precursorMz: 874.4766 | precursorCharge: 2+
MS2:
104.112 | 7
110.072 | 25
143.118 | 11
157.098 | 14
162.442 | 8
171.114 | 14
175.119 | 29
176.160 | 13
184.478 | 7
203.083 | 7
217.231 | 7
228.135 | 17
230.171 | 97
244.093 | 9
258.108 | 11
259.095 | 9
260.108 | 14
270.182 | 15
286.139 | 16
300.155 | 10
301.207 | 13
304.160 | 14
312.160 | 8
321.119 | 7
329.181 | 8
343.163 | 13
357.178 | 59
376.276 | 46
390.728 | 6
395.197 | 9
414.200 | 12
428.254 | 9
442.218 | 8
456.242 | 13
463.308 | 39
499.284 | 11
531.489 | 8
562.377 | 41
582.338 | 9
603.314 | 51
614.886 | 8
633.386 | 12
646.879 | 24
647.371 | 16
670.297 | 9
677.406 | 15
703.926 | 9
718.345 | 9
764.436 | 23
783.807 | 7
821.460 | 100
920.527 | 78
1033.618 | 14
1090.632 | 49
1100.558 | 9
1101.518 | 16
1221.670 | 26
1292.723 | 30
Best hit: ADIGVAMGIVGSDVSK(+229.16)
Confidence in the match: 0.99
Other contenders: none found
Elemental formula: C72[13C]4H131N18[15N]O25S
Calculated mass: 1746.9389 Da
Matched intensity: 64%
Bonds covered: 13 of 15
From protein: Sodium/potassium-transporting ATPase subunit alpha-1 (Atp1a1, Q8VDN2)
Protein positions: 728-743
Protein's organism: Mus musculus
Neutral mass: 1746.939 Da
Marked peaks:
- 143.12: internal IG-CO
- 157.10: internal GV
- 171.11: internal IG
- 228.14: internal GVA
- 230.17: cleaved tag
- 260.11: internal AMG
- 270.18: internal IGV
- 286.14: internal DIG
- 300.16: b_3
- 329.18: a_4
- 357.18: b_4
- 376.28: y_1
- 428.25: a_5
- 456.24: b_5
- 463.31: y_2
- 562.38: y_3
- 677.41: y_4
- 764.44: y_5
- 821.46: y_6
- 920.53: y_7
- 1033.62: y_8
- 1090.63: y_9
- 1221.67: y_10
- 1292.72: y_11

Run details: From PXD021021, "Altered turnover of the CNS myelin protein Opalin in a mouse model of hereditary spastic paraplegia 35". Sample from Mus musculus. The protein sample was treated with trypsin for digestion. Measured on LTQ Orbitrap Velos. Where isotope peaks gave a fragment's charge, it was converted to its singly charged m/z.